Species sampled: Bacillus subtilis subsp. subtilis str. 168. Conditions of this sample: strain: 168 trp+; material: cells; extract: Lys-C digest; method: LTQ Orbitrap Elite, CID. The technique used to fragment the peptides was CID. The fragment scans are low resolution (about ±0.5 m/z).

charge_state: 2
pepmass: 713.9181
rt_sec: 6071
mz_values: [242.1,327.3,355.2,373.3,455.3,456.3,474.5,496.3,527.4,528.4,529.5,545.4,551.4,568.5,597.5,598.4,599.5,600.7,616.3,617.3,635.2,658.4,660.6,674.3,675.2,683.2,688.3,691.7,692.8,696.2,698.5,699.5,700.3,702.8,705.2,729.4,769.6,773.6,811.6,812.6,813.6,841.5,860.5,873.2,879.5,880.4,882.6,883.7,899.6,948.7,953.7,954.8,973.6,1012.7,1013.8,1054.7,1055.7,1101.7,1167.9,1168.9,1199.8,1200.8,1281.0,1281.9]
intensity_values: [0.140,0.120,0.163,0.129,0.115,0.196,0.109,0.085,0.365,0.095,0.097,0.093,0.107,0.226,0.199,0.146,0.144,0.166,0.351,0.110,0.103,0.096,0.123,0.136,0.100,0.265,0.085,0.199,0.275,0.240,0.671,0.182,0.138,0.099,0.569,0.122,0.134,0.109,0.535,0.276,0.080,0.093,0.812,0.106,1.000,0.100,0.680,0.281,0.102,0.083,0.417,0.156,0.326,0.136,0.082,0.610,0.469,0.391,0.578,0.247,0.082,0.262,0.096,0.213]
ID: [+57.0215]-TTLTAAITTVLHK - tentative
Observed mass: 1425.822 Da
Peak annotations: 242.1 b2-H2O, 355.2 b3-H2O, 373.3 b3, 456.3 b4-H2O, 474.5 b4, 496.3 y4, 527.4 b5-H2O, 528.4 b5-H2O iso1, 545.4 b5, 597.5 y5, 616.3 b6, 617.3 b6 iso1, 635.2 y12 2+, 698.5 y6, 699.5 y6 iso1, 705.2 precursor-H2O 2+, 729.4 b7, 811.6 y7, 882.6 y8, 883.7 y8 iso1, 953.7 y9, 954.8 y9 iso1, 1012.7 b10-H2O, 1013.8 b10-H2O iso1, 1054.7 y10, 1055.7 y10 iso1, 1167.9 y11, 1168.9 y11 iso1, 1281.0 b12